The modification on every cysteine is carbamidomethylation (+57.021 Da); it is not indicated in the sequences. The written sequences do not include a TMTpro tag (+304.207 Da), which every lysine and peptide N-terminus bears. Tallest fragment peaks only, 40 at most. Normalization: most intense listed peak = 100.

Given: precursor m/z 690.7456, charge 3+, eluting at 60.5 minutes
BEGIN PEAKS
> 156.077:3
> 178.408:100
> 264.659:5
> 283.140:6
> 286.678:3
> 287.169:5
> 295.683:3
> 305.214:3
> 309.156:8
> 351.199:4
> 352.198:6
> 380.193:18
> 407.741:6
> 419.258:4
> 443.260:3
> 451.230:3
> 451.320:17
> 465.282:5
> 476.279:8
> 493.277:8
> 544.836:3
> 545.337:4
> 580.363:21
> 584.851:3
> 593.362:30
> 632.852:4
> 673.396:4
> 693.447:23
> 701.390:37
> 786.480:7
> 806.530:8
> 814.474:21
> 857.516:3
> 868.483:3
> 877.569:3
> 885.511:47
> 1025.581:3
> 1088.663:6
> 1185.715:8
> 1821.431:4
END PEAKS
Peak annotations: 451.32 -> y1 +K, 580.36 -> y2 +E, 693.45 -> y3 +L, 806.53 -> y4 +I, 877.57 -> y5 +A, 1088.66 -> y7 +PN, 544.84 -> y7^2, 1185.72 -> y8 +P, 593.36 -> y8^2, 419.26 -> b1 +N, 476.28 -> b2 +G, 701.39 -> b4 +PQ, 814.47 -> b5 +I, 885.51 -> b6 +A, 584.85 -> y8-17^2, 868.48 -> b6-17, 545.34 -> a3, 673.40 -> a4, 786.48 -> a5, 857.52 -> a6, 283.14 -> int. GPQ, 309.16 -> int. PPN, 380.19 -> int. APPN, 493.28 -> int. PPNAI, 305.21 -> tag ion
Peptide call: NGPQIAPPNAILEK, 0.99
Elemental formula: C81[13C]14H158N20[15N]4O26; Monoisotopic mass: 2069.2130 Da; Share of listed intensity explained: 66%; From protein: Ceramide synthase 6 (CERS6, Q6ZMG9); Organism: Homo sapiens; Measured neutral mass: 2069.215 Da; Peptide ends: one end was not made by the enzyme

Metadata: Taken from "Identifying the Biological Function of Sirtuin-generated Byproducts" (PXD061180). The material is from Homo sapiens. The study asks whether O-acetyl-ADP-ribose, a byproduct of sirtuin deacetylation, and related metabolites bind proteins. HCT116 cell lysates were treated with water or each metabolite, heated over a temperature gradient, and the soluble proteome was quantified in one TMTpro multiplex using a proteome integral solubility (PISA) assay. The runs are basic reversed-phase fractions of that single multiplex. Sample details: strain: HCT116; material: cell lysate; extract: soluble fraction after 48-58 °C heat gradient; multiplexed treatments: water control, O-acetyl-ADP-ribose, ADP-ribose, nicotinamide, NAD, AMP (1 mM each). Cleavage enzyme: trypsin. Instrument = Orbitrap Fusion Lumos; fragmentation = HCD.